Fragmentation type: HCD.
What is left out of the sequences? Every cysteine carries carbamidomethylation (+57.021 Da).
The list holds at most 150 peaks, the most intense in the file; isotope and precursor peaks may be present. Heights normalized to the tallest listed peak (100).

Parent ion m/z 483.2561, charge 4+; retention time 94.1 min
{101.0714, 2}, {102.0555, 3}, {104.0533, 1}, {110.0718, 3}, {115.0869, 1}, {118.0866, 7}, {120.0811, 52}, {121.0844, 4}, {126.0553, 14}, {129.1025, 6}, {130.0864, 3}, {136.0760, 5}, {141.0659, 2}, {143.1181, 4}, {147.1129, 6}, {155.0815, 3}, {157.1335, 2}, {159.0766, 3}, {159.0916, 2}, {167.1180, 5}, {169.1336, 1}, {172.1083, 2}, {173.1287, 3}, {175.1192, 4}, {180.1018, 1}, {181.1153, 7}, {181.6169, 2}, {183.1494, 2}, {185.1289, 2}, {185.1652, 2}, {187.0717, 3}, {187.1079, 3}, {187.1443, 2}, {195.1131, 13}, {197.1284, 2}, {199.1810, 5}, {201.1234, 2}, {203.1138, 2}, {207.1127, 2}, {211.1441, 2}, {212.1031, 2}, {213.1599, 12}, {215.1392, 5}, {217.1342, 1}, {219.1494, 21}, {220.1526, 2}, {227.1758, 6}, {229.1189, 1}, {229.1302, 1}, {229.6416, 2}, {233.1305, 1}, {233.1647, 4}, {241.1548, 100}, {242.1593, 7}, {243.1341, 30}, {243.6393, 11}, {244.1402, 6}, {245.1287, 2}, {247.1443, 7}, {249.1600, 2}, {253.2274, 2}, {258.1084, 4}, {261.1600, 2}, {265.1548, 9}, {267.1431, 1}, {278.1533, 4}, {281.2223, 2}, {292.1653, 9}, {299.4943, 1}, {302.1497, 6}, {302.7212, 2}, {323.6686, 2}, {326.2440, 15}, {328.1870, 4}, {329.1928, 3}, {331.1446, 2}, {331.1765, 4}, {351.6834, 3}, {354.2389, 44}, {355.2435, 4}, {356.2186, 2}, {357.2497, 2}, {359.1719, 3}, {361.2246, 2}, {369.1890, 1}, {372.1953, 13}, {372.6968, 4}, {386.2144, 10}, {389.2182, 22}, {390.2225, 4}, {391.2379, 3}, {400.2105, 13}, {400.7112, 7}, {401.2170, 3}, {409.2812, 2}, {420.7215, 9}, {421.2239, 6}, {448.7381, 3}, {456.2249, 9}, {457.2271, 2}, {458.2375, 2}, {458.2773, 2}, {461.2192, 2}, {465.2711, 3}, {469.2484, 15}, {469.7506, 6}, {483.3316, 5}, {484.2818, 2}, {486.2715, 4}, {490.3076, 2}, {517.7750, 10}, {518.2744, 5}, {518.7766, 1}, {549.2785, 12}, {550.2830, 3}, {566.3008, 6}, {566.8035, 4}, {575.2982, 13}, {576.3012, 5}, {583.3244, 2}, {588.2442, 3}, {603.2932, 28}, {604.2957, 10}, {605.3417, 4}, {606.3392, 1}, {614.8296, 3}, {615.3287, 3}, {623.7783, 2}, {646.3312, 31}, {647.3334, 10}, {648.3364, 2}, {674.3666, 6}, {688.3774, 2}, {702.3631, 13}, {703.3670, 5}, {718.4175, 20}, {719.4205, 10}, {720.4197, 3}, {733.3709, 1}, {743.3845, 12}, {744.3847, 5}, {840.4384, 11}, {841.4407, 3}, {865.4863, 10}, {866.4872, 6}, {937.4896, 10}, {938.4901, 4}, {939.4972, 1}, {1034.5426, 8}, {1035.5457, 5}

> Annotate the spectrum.
y1 175.12 | y4 386.21 | y5 549.28 | y6 646.33 | y6++ 323.67 | y7 743.38 | y7++ 372.20 | y8 840.44 | y8++ 420.72 | y9 937.49 | y9++ 469.25 | y10 1034.54 | y10++ 517.78 | y11++ 566.30 | y12++ 614.83 | b2 245.13 | b3 302.15 | b5 456.22 | b6 603.29 | b7 702.36 | y4-NH3 369.19 | a2 217.13 | a6 575.30 | a7 674.37 | internal-GPG 212.10 | internal-PPP 292.17 | internal-FGPG 359.17 | internal-PPPP 389.22 | internal-PGFV 401.22 | internal-PPPPP 486.27 | internal-PPPPPP 583.32 | immonium F 120.08 | immonium Y 136.08 | immonium F 13C 121.08 | y7++ 13C 372.70 | internal-PPPP 13C 390.22 | y8++ 13C 421.22 | b5 13C 457.23 | y9++ 13C 469.75 | y10++ 13C 518.27 | y10++ 13C2 518.78 | y5 13C 550.28 | y11++ 13C 566.80 | a6 13C 576.30 | b6 13C 604.30 | y12++ 13C 615.33 | y6 13C 647.33 | y6 13C2 648.34 | b7 13C 703.37 | y7 13C 744.38 | y8 13C 841.44 | y9 13C 938.49 | y9 13C2 939.50 | y10 13C 1035.55

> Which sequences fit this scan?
{"PFGPGFVPPPPPPPYGPGR": 0.99}

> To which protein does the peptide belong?
Submaxillary gland androgen-regulated protein 3B (SMR3B, P02814), residues 40 to 58.